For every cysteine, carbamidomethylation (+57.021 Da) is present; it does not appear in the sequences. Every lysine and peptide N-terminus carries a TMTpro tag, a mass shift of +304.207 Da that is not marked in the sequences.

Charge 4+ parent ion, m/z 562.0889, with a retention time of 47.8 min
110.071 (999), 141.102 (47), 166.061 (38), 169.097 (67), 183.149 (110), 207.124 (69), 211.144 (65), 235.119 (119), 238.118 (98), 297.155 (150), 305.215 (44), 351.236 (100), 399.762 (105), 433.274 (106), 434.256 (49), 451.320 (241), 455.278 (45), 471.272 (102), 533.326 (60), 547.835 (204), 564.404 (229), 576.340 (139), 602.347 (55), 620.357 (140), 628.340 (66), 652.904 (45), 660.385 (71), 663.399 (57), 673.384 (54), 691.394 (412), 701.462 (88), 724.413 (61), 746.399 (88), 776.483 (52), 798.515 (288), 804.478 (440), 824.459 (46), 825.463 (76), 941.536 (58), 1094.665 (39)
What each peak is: H immonium = 110.07, b5 = 804.48, b4 = 691.39, y4 = 798.52, y1 = 451.32, y2 = 564.40, y7 2+ = 547.84, int. PAQ = 297.16, b3 = 620.36, b8 2+ = 576.34, int. HP = 235.12, int. PL-CO = 183.15, y4 2+ = 399.76, b6 2+ = 471.27, y3 2+ = 351.24, y3 = 701.46, b10 2+ = 660.39, int. HP-CO = 207.12, int. PA = 169.10, int. PL = 211.14, b11 2+ = 724.41, b2 = 533.33, b6 = 941.54, a4 = 663.40, b3-H2O = 602.35, b4-H2O = 673.38, a5 = 776.48, b1 = 434.26, int. PA-CO = 141.10, y5-NH3 2+ = 455.28, y9 2+ = 652.90, whole tag = 305.22, y7 = 1094.67
Candidates, best first:
1. EVSALHPLPAQPHLK (high, 99%)
Mods: only the fixed ones | Molecular formula: C91[13C]14H171N23[15N]4O26 | Calculated mass: 2244.3240 Da | Matched intensity: 90% | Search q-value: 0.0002 | Protein match: Probable inactive tRNA-specific adenosine deaminase-like protein 3 (ADAT3, Q96EY9) | Residues: 62-76 | Species: Homo sapiens

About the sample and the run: The sample originates from Homo sapiens. Peptides were produced with trypsin as the protease. Method used for fragmentation: HCD.